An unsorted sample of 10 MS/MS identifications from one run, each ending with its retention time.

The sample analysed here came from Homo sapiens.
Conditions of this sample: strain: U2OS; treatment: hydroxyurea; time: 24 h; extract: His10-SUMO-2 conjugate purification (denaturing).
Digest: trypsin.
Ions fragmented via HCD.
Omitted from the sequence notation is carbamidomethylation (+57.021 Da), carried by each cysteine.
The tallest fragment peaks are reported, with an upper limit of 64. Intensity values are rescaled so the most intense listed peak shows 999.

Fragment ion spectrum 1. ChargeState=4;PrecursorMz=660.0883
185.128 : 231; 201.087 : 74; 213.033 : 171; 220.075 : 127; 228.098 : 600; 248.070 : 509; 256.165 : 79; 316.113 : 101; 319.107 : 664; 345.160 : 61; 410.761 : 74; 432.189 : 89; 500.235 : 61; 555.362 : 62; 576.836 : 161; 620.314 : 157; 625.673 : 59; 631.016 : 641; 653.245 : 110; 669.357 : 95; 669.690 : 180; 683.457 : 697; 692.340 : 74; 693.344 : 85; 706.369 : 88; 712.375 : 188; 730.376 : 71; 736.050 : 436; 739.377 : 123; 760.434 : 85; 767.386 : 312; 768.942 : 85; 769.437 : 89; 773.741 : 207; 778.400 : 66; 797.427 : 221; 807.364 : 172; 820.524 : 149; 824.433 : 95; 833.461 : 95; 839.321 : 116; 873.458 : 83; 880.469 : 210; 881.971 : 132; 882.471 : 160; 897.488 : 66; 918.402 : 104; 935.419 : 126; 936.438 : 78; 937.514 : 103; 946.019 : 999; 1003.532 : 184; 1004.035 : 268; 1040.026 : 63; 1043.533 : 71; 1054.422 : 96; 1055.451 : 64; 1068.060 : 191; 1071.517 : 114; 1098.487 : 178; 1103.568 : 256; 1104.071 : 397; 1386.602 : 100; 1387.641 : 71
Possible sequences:
1. SCALAEDPQELRDGFQHPARLVK	99%
Explained peaks: 946.019 is y16++ | 683.457 is y6 | 319.107 is b3 | 631.016 is y16+++ | 248.070 is b2 | 736.050 is y19+++ | 1104.071 is y19++ isotope | 1004.035 is y17++ isotope | 1103.568 is y19++ | 185.128 is int. AL | 797.427 is y21+++ | 773.741 is y20+++ | 1068.060 is y18++ | 712.375 is y18+++ | 1003.532 is y17++ | 669.690 is y17+++ isotope | 576.836 is y10++ | 220.075 is a2 | 739.377 is int. PQELRD | 937.514 is y16-NH3++ | 316.113 is int. AED | 833.461 is y14++ | 669.357 is y17+++ | 432.189 is b4 | 769.437 is y13++ isotope | 760.434 is y13-NH3++ | 768.942 is y13++ | 256.165 is int. ALA | 201.087 is int. AE | 410.761 is y7++ | 897.488 is y15++ | 345.160 is int. CAL
tR = 54.0 min

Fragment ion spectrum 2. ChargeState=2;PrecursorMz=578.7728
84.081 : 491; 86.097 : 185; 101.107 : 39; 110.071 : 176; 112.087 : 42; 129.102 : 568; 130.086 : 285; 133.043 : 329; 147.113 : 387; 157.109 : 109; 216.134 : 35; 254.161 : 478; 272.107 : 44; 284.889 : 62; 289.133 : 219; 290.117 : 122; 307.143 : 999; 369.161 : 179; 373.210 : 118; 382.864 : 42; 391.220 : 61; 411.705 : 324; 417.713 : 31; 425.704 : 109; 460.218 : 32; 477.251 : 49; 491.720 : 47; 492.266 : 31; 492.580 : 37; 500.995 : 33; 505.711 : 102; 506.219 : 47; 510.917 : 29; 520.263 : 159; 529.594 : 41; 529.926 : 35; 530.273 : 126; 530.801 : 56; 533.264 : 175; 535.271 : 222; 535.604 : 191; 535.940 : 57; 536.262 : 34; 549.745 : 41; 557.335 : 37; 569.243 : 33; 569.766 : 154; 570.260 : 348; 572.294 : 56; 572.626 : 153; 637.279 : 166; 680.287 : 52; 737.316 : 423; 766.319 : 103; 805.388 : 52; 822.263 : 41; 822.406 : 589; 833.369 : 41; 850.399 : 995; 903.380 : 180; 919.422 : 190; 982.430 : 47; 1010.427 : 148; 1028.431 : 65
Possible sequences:
1. RPHECGICK	99%
Explained peaks: 307.143 is y2 | 850.399 is b7 | 822.406 is a7 | 129.102 is y1-H2O | 84.081 is Imm-K-NH3 | 254.161 is b2 | 737.316 is b6 | 147.113 is y1 | 570.260 is p-NH3++ | 133.043 is Imm-C(cam) | 130.086 is y1-NH3 | 289.133 is y2-H2O | 86.097 is Imm-L/I | 903.380 is y7 | 369.161 is b6++ | 110.071 is Imm-H | 637.279 is y5 | 520.263 is b4 | 569.766 is p-H2O++ | 1010.427 is b8 | 290.117 is y2-NH3 | 373.210 is b3-H2O | 425.704 is b7++ | 766.319 is y6 | 391.220 is b3 | 680.287 is b5 | 477.251 is y4 | 982.430 is y8-H2O | 491.720 is y8-H2O++ | 112.087 is Imm-R-NH3 | 833.369 is b7-NH3 | 101.107 is Imm-K | 460.218 is y4-NH3 | 492.266 is a4
tR = 7.7 min

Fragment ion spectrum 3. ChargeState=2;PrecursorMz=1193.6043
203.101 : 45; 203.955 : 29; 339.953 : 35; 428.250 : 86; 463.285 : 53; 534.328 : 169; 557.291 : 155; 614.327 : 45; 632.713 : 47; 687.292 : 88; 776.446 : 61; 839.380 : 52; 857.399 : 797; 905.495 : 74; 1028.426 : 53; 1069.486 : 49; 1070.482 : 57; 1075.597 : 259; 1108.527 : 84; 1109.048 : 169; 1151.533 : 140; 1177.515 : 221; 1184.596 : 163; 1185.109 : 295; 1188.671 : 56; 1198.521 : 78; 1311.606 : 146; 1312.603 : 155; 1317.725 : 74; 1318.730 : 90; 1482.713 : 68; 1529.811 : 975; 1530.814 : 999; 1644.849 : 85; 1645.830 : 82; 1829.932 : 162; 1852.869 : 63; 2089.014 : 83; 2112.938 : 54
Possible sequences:
1. AVKEEGQDPDEIGIELEATSKK	99%
Explained peaks: 1530.814 is y14 isotope | 1529.811 is y14 | 857.399 is b8 | 1185.109 is p-NH3++ | 1075.597 is y10 | 534.328 is y5 | 1184.596 is p-H2O++ | 1829.932 is y17 | 557.291 is b5 | 1312.603 is b12 isotope | 1311.606 is b12 | 1318.730 is y12 isotope | 428.250 is b4 | 1644.849 is y15 | 1198.521 is b11 | 905.495 is y8 | 1317.725 is y12 | 1852.869 is b17 | 776.446 is y7 | 1070.482 is b10 isotope | 1188.671 is y11 | 463.285 is y4 | 839.380 is b8-H2O | 1069.486 is b10
tR = 48.7 min

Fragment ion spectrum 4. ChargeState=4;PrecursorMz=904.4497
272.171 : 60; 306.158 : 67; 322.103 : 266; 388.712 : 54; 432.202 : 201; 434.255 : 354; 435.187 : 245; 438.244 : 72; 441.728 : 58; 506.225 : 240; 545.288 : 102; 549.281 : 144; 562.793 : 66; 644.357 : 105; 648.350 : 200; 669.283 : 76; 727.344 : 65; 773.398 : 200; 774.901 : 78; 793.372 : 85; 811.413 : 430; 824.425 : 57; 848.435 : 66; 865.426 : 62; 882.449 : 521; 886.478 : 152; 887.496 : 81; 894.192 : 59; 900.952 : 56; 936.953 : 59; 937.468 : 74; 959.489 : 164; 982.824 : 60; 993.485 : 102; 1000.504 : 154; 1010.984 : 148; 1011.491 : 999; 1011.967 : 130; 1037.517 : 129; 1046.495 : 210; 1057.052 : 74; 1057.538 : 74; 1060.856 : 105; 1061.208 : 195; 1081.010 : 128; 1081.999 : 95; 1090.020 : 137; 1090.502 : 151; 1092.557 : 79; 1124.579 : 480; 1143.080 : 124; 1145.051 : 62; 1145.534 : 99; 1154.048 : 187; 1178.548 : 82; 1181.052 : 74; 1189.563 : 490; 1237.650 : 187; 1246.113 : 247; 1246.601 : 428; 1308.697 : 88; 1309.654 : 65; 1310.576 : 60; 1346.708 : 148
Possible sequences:
1. (+43.01)-DYIAYAHSTIMPRLSEEASQALIEAYVDMRK	99%
Explained peaks: 1011.491 is y8 | 882.449 is y7 | 1189.563 is b21++ | 1124.579 is y9 | 811.413 is y6 | 434.255 is y3 | 322.103 is b2 | 1246.113 is b22++ | 435.187 is b3 | 506.225 is b4 | 1046.495 is b18++ | 648.350 is y5 | 1154.048 is b20++ | 1237.650 is y10 | 1010.984 is b17++ | 549.281 is y4 | 1090.020 is b19++ | 1081.010 is b19-H2O++ | 1060.856 is y28+++ | 993.485 is y8-H2O | 1145.534 is b20-NH3++ | 1308.697 is y11 | 793.372 is b21+++ | 1178.548 is b10 | 669.283 is b5 | 1181.052 is b21-NH3++ | 562.793 is y9++ | 865.426 is y7-NH3 | 982.824 is y26+++ | 441.728 is y7++
tR = 101.3 min

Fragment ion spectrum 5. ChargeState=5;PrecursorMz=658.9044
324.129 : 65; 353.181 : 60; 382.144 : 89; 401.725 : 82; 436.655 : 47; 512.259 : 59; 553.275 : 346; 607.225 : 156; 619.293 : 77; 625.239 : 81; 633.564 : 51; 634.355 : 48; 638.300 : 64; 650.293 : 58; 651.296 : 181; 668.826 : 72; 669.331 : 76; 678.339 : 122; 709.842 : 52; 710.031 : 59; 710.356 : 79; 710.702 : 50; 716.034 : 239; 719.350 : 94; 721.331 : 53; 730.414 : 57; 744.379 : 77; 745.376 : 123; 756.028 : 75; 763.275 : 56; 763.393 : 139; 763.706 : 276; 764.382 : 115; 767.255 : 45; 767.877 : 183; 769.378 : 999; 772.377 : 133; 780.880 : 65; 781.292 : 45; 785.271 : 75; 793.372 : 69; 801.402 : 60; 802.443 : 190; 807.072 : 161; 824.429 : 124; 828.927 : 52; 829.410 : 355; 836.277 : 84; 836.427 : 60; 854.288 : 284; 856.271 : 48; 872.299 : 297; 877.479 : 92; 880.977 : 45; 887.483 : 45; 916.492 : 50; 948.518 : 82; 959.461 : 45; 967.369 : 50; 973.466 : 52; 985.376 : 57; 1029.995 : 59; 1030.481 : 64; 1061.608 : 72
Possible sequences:
1. EGHWDCSICLVRNEPTVSRCIACQNTK	99%
Explained peaks: 769.378 is y19+++ | 872.299 is b7 | 854.288 is b7-H2O | 716.034 is y18+++ | 767.877 is y13++ | 807.072 is y20+++ | 607.225 is b5-H2O | 678.339 is y17+++ | 719.350 is y12++ | 625.239 is b5 | 619.293 is y10++ | 669.331 is y11++ isotope | 785.271 is b6 | 668.826 is y11++ | 324.129 is b3 | 512.259 is y13+++ | 650.293 is y5 | 985.376 is b8 | 721.331 is y6 | 967.369 is b8-H2O | 436.655 is b7++ | 767.255 is b6-H2O
tR = 52.8 min

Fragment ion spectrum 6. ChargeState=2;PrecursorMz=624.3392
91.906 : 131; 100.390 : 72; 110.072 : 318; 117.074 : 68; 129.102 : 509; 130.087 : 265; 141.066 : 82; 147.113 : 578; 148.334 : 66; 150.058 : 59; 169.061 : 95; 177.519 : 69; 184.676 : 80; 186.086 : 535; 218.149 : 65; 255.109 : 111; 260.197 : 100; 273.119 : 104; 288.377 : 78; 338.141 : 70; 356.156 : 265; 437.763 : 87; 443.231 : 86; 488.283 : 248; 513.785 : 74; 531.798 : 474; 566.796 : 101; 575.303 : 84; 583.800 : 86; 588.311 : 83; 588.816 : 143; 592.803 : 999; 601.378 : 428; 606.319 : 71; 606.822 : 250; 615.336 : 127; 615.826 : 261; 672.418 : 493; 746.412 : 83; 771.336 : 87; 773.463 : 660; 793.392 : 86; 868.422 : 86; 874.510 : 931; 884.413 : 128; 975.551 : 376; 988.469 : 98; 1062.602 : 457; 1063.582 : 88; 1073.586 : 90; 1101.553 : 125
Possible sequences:
1. ANSTTTAGRQLK	99%
Explained peaks: 874.510 is y8 | 773.463 is y7 | 147.113 is y1 | 186.086 is b2 | 129.102 is y1-H2O | 672.418 is y6 | 531.798 is y10++ | 1062.602 is y10 | 601.378 is y5 | 975.551 is y9 | 130.087 is y1-NH3 | 356.156 is b4-H2O | 615.826 is p-NH3++ | 488.283 is y9++ | 588.816 is y11++ | 615.336 is p-H2O++ | 1101.553 is b11 | 255.109 is b3-H2O | 273.119 is b3 | 260.197 is y2 | 988.469 is b10 | 169.061 is b2-NH3 | 437.763 is y8++
tR = 10.1 min

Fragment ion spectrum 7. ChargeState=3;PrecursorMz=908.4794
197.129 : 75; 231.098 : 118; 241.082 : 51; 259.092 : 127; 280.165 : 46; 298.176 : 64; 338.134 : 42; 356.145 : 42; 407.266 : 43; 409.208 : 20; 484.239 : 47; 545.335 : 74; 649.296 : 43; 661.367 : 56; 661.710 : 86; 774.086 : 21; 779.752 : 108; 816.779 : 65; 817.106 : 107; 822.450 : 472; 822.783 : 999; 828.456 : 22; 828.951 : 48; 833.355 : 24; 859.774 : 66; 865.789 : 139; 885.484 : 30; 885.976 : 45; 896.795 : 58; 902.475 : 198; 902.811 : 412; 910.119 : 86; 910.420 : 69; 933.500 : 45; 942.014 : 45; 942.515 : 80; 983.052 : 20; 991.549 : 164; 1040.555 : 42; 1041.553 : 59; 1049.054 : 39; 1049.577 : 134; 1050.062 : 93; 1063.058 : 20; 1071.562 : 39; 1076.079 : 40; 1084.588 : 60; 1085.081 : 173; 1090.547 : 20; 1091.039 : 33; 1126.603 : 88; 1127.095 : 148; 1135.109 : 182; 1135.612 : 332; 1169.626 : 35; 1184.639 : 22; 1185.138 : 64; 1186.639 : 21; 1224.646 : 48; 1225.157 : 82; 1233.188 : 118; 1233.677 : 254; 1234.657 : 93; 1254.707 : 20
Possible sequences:
1. EEPVTADVINPMALRQREELREK	99%
Explained peaks: 822.783 is y21+++ isotope | 822.450 is y21+++ | 902.811 is p-NH3+++ | 1135.612 is y19++ isotope | 902.475 is p-H2O+++ | 1135.109 is y19++ | 991.549 is y16++ | 259.092 is b2 | 231.098 is a2 | 1233.188 is y21++ | 1126.603 is y19-NH3++ | 1225.157 is b21++ isotope | 942.515 is y7-NH3 | 545.335 is y4 | 298.176 is int. PVT | 1084.588 is y18++ | 241.082 is b2-H2O | 1224.646 is b21++ | 484.239 is int. PVTAD | 280.165 is int. PVT-H2O | 942.014 is y15++ | 933.500 is y15-NH3++ | 1040.555 is y17-NH3++ | 356.145 is b3 | 338.134 is b3-H2O | 1076.079 is y18-NH3++ | 1049.054 is y17++ | 885.484 is y14++ | 1184.639 is y20++ | 828.456 is y13++ | 983.052 is y16-NH3++
tR = 53.7 min

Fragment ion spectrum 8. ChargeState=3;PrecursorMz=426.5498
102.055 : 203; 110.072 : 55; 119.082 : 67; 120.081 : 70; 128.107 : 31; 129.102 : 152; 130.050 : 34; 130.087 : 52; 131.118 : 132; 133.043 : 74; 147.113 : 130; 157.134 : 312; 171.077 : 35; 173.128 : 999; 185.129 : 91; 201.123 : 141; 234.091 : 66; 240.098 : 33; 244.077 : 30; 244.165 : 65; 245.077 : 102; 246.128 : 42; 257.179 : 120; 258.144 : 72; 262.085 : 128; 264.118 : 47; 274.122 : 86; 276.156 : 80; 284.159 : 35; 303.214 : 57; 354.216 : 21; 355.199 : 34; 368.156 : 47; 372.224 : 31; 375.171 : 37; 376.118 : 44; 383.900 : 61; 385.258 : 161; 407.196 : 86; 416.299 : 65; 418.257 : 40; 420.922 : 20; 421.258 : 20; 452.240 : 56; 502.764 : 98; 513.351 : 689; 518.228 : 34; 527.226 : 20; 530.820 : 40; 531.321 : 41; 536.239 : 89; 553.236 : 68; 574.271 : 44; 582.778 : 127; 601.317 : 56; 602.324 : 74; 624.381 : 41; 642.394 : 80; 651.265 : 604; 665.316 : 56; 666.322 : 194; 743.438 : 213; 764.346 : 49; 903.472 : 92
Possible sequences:
1. LCTCTEPIRK	99%
Explained peaks: 513.351 is y4 | 743.438 is y6 | 102.055 is Imm-E | 129.102 is y1-H2O | 147.113 is y1 | 582.778 is y9++ | 257.179 is y4++ | 502.764 is y8++ | 903.472 is y7 | 274.122 is b2 | 642.394 is y5 | 133.043 is Imm-C(cam) | 416.299 is y3 | 303.214 is y2 | 452.240 is y7++ | 130.087 is y1-NH3 | 574.271 is y9-NH3++ | 246.128 is a2 | 624.381 is y5-H2O | 375.171 is b3 | 372.224 is y6++
tR = 22.4 min

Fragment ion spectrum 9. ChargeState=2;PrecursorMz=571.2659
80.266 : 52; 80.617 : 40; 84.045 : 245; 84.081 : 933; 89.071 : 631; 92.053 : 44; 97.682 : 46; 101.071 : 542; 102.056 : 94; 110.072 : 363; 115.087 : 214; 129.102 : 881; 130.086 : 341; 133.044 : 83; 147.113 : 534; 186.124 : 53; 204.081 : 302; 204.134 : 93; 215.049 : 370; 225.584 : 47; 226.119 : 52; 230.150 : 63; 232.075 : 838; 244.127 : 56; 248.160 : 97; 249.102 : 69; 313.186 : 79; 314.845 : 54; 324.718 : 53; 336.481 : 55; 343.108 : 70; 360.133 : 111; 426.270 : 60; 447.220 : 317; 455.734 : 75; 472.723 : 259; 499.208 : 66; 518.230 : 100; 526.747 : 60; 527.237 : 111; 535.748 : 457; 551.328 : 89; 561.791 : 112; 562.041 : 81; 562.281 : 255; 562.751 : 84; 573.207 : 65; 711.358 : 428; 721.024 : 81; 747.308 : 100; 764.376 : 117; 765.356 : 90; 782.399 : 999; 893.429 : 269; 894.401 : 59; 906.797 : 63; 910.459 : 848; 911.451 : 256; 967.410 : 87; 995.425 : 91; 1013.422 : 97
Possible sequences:
1. ACQACRFTK	99%
Explained peaks: 782.399 is y6 | 84.081 is Imm-K-NH3 | 129.102 is y1-H2O | 910.459 is y7 | 232.075 is b2 | 101.071 is Imm-Q | 147.113 is y1 | 535.748 is y8++ | 711.358 is y5 | 130.086 is y1-NH3 | 447.220 is y7-NH3++ | 204.081 is a2 | 893.429 is y7-NH3 | 84.045 is Imm-Q-NH3 | 764.376 is y6-H2O | 360.133 is b3 | 527.237 is y8-NH3++ | 747.308 is b6 | 248.160 is y2 | 995.425 is b8 | 765.356 is y6-NH3 | 551.328 is y4 | 562.751 is p-NH3++ | 133.044 is Imm-C(cam) | 455.734 is y7++ | 343.108 is b3-NH3 | 230.150 is y2-H2O | 526.747 is y8-H2O++
tR = 13.1 min

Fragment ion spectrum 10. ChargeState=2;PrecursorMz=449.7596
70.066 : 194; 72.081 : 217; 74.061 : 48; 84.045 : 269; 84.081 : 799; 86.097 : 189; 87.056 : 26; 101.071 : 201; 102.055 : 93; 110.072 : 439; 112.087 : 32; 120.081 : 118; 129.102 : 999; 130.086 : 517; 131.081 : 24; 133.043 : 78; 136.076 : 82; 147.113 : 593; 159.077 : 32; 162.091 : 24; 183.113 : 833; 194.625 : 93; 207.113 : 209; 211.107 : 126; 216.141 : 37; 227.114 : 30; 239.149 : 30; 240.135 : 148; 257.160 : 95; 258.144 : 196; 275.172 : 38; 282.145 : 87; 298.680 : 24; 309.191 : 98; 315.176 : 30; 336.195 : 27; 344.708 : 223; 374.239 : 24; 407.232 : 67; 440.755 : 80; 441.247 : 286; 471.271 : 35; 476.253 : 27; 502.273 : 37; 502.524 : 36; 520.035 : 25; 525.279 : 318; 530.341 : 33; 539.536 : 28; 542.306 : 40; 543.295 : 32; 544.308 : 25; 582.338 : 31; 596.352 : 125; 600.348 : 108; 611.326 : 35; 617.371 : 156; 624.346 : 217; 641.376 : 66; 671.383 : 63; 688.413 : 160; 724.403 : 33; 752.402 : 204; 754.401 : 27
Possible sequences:
1. (-17.03)-QVASRVQK	99%
Explained peaks: 129.102 is y1-H2O | 183.113 is a2 | 84.081 is Imm-K-NH3 | 147.113 is y1 | 130.086 is y1-NH3 | 525.279 is b5 | 441.247 is p-NH3++ | 84.045 is a1 | 344.708 is y6++ | 72.081 is Imm-V | 624.346 is b6 | 752.402 is b7 | 101.071 is Imm-Q | 258.144 is y2-NH3 | 688.413 is y6 | 617.371 is y5 | 211.107 is b2 | 596.352 is a6 | 600.348 is y5-NH3 | 309.191 is y5++ | 257.160 is y4-NH3++ | 282.145 is b3 | 440.755 is p-H2O++ | 671.383 is y6-NH3 | 275.172 is y2 | 471.271 is int. SRVQ | 530.341 is y4 | 112.087 is Imm-R-NH3 | 159.077 is int. AS | 315.176 is int. ASR | 336.195 is y6-NH3++ | 374.239 is y3 | 131.081 is int. AS-CO
tR = 15.1 min